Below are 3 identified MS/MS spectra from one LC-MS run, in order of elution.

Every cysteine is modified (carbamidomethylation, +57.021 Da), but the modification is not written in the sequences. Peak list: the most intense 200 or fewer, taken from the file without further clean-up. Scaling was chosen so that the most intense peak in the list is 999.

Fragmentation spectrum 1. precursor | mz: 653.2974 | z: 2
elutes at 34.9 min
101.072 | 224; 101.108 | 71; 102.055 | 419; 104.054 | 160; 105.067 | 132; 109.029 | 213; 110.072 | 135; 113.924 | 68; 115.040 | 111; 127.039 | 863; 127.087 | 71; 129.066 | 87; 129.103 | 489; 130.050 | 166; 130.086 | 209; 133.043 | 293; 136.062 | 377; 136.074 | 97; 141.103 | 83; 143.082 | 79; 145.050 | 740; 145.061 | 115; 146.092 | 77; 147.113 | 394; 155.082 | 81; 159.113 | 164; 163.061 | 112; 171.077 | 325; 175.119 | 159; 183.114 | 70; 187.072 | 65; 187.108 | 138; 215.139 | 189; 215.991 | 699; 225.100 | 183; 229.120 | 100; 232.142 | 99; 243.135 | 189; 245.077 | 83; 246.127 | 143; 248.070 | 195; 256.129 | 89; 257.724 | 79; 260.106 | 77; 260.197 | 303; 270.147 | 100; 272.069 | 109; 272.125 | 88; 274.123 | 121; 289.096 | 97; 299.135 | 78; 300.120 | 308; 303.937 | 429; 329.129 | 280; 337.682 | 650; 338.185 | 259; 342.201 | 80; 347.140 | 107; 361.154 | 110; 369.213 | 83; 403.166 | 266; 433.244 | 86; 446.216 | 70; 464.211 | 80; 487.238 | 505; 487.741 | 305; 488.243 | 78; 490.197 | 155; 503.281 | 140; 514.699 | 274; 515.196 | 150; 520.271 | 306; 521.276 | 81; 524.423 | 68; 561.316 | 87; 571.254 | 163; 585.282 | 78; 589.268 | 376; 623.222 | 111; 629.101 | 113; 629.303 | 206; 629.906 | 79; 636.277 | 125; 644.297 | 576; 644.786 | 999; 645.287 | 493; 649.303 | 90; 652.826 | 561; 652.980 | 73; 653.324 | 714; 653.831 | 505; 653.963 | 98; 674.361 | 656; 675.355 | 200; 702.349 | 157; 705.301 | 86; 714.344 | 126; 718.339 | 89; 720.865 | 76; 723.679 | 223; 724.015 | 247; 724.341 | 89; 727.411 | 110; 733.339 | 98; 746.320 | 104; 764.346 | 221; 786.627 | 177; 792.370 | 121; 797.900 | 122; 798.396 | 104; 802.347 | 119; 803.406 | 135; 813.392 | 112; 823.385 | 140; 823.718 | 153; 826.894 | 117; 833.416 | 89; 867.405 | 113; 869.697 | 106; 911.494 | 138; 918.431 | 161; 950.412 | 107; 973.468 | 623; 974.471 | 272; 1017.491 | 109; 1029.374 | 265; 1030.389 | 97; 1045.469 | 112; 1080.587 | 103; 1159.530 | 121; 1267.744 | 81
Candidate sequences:
1. QCVDHYNEIK (99%)
Assigned peaks: 147.113 is y1 | 260.197 is y2 | 503.281 is y4 | 803.406 is y6 | 918.431 is y7 | 1017.491 is y8 | 589.268 is y9++ | 289.096 is b2 | 129.103 is y1-H2O | 130.086 is y1-NH3 | 272.069 is b2-NH3 | 623.222 is b5-NH3 | 1029.374 is b8-NH3 | 514.699 is b8-H2O++ | 101.072 is a1 | 644.297 is prec-H2O++ | 644.786 is prec-NH3++ | 101.108 is Imm-K | 102.055 is Imm-E | 110.072 is Imm-H | 133.043 is Imm-C(cam) | 136.074 is Imm-Y | 515.196 is b8-H2O++ 13C | 645.287 is prec-NH3++ 13C

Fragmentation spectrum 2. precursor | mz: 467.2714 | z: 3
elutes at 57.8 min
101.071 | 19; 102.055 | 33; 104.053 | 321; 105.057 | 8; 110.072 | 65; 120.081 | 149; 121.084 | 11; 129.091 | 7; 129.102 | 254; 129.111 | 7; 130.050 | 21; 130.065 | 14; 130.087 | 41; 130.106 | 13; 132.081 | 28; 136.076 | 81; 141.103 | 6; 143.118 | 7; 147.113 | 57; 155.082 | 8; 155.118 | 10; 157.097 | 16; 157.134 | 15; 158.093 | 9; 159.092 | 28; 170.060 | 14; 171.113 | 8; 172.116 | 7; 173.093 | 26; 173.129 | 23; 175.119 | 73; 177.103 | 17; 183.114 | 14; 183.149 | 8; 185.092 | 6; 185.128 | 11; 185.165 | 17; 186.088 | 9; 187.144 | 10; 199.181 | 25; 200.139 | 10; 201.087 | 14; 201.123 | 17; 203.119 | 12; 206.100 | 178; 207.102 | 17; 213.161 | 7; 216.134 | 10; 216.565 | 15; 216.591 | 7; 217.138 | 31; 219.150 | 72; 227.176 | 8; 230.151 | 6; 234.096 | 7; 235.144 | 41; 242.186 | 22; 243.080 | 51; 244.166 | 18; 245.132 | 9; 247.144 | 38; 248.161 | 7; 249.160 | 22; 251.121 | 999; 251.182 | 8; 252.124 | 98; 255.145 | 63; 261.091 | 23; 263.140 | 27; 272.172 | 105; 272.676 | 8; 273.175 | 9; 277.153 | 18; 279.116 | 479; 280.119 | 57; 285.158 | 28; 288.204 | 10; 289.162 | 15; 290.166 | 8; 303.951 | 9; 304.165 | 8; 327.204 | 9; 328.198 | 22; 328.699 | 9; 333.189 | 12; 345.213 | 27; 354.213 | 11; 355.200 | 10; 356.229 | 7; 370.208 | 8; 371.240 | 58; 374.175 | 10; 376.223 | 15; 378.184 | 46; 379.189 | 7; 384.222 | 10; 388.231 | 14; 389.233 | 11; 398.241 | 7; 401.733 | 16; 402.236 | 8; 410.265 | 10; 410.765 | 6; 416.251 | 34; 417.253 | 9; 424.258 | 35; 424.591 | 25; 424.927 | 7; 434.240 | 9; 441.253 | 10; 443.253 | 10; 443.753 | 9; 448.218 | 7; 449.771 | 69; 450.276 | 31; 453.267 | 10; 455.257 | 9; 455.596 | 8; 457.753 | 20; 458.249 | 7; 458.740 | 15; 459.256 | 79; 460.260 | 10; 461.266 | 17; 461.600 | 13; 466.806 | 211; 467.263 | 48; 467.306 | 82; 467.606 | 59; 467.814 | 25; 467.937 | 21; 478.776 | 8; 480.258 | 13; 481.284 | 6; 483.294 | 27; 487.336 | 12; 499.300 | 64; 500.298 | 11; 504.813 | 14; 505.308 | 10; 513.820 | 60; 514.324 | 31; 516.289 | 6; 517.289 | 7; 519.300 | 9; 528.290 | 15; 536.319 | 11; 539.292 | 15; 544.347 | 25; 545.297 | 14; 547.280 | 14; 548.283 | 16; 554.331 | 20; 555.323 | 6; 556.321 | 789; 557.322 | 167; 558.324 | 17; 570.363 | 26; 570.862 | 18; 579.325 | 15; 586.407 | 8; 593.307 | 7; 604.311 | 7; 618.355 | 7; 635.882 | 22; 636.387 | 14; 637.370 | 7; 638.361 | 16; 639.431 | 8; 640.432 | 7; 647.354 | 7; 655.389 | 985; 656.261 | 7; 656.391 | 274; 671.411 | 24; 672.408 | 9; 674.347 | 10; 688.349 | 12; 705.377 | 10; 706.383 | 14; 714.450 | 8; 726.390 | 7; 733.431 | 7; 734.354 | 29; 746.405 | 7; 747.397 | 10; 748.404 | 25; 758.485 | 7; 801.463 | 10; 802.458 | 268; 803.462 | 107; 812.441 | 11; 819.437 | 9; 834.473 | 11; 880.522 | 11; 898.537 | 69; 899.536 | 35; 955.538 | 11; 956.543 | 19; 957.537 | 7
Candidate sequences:
1. (ac)-SMLKPSGLKAPTK (90%)
Assigned peaks: 147.113 is y1 | 248.161 is y2 | 345.213 is y3 | 416.251 is y4 | 544.347 is y5 | 714.450 is y7 | 898.537 is y9 | 449.771 is y9++ | 513.820 is y10++ | 570.363 is y11++ | 635.882 is y12++ | 424.258 is y12+++ | 130.050 is b1 | 261.091 is b2 | 374.175 is b3 | 129.102 is y1-H2O | 130.087 is y1-NH3 | 230.151 is y2-H2O | 327.204 is y3-H2O | 398.241 is y4-H2O | 880.522 is y9-H2O | 504.813 is y10-H2O++ | 505.308 is y10-NH3++ | 243.080 is b2-H2O | 519.300 is b10-H2O++ | 102.055 is a1 | 461.266 is prec-H2O+++ | 104.053 is Imm-M | 105.057 is Imm-M 13C | 417.253 is y4 13C | 424.591 is y12+++ 13C | 424.927 is y12+++ 13C2 | 450.276 is y9++ 13C | 461.600 is prec-H2O+++ 13C | 514.324 is y10++ 13C | 570.862 is y11++ 13C | 636.387 is y12++ 13C | 899.536 is y9 13C
Probably co-isolated: MFVGQVPR, charge 2, m/z 467.25; its peaks: 175.119 is y1 | 272.172 is y2 | 279.116 is b2 | 371.240 is y3 | 378.184 is b3 | 499.300 is y4 | 556.321 is y5 | 655.389 is y6 | 802.458 is y7

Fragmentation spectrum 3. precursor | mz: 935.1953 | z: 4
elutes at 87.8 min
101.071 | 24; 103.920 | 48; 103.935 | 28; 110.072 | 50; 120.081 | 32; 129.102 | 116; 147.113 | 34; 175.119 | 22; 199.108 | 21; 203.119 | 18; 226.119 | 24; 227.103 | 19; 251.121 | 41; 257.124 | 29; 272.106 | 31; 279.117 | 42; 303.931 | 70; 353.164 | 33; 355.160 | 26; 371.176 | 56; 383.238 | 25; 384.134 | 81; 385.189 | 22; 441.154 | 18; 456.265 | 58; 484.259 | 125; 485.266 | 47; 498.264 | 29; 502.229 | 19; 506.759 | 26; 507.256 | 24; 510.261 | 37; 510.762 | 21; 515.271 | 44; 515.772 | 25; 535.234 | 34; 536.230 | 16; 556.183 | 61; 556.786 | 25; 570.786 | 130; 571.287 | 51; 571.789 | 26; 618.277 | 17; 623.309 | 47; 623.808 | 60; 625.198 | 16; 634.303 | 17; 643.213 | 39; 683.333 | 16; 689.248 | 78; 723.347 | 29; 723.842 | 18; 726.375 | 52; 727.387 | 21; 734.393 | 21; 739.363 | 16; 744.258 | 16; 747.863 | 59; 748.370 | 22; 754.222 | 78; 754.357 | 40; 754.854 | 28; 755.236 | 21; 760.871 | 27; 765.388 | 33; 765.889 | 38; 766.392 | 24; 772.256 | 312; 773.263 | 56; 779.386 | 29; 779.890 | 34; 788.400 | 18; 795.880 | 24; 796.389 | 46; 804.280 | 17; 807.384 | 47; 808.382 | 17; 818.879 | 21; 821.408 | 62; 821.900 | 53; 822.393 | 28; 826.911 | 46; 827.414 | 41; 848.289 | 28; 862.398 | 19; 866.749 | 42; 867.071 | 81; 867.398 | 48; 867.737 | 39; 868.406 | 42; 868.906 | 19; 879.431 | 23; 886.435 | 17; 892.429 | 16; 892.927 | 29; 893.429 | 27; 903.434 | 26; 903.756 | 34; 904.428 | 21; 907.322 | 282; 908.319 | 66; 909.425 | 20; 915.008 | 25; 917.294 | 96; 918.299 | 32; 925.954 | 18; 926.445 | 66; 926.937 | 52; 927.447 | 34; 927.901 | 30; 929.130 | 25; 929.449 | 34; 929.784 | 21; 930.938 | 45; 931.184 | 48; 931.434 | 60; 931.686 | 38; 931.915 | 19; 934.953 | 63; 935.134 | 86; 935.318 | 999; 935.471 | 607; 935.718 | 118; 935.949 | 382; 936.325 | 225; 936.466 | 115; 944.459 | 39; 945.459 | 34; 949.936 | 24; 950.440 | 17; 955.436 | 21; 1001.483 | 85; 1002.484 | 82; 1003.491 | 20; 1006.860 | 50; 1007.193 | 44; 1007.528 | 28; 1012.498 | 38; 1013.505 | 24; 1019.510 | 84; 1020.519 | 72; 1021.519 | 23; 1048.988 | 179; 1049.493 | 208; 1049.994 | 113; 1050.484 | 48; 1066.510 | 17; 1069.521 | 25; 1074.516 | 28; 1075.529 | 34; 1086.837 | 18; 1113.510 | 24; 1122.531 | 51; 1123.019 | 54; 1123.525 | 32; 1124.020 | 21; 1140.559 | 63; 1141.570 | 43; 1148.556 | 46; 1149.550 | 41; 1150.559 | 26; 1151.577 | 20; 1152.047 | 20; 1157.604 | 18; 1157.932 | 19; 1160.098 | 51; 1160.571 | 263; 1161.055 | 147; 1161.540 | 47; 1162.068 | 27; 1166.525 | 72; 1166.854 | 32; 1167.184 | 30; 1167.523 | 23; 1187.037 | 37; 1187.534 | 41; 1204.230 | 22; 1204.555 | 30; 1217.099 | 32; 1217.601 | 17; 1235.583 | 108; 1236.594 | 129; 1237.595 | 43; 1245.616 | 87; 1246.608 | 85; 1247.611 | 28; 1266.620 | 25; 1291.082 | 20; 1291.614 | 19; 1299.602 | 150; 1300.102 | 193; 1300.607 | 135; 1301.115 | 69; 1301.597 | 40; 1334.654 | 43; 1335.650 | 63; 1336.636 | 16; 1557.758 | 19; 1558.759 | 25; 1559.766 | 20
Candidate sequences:
1. KLCMAALSHQPQEFPTYVEPTNDEICEAFRR (90%)
Assigned peaks: 175.119 is y1 | 754.357 is y12++ | 818.879 is y13++ | 949.936 is y15++ | 1048.988 is y17++ | 1122.531 is y18++ | 1187.037 is y19++ | 1299.602 is y21++ | 866.749 is y21+++ | 909.425 is y22+++ | 788.400 is b7 | 1012.498 is b9 | 506.759 is b9++ | 1140.559 is b10 | 570.786 is b10++ | 683.333 is b12++ | 747.863 is b13++ | 821.408 is b14++ | 1113.510 is y18-H2O++ | 1291.082 is y21-NH3++ | 1558.759 is y26-H2O++ | 385.189 is b3-NH3 | 739.363 is b13-NH3++ | 930.938 is prec-NH3++++ | 101.071 is Imm-Q | 110.072 is Imm-H | 120.081 is Imm-F | 507.256 is b9++ 13C | 571.287 is b10++ 13C | 571.789 is b10++ 13C2 | 748.370 is b13++ 13C | 754.854 is y12++ 13C | 931.184 is prec-NH3++++ 13C | 931.434 is prec-NH3++++ 13C2 | 931.686 is prec-NH3++++ 13C3 | 950.440 is y15++ 13C | 1013.505 is b9 13C | 1049.493 is y17++ 13C | 1049.994 is y17++ 13C2 | 1141.570 is b10 13C | 1187.534 is y19++ 13C | 1300.102 is y21++ 13C | 1300.607 is y21++ 13C2 | 1301.115 is y21++ 13C3
Probably co-isolated: FMAGQVSFGPWYDHVK, charge 2, m/z 934.94; its peaks: 147.113 is y1 | 279.117 is b2 | 383.238 is y3 | 498.264 is y4 | 535.234 is b5 | 634.303 is b6 | 868.406 is b8 | 944.459 is y7 | 1001.483 is y8 | 1148.556 is y9 | 1235.583 is y10 | 1334.654 is y11

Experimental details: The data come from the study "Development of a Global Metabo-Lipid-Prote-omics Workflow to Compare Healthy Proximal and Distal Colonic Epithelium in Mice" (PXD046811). Biological source: Mus musculus. MTBE/MeOH/NH4Cl extraction; protein pellet lysed in urea, reduced, alkylated, trypsin digested, C18 desalted; nanoLC Q Exactive HF-X, DDA, positive mode. Experimental condition: genotype: wild type; health: healthy. The proteins underwent trypsin digestion. Setup: Q Exactive HF-X, HCD.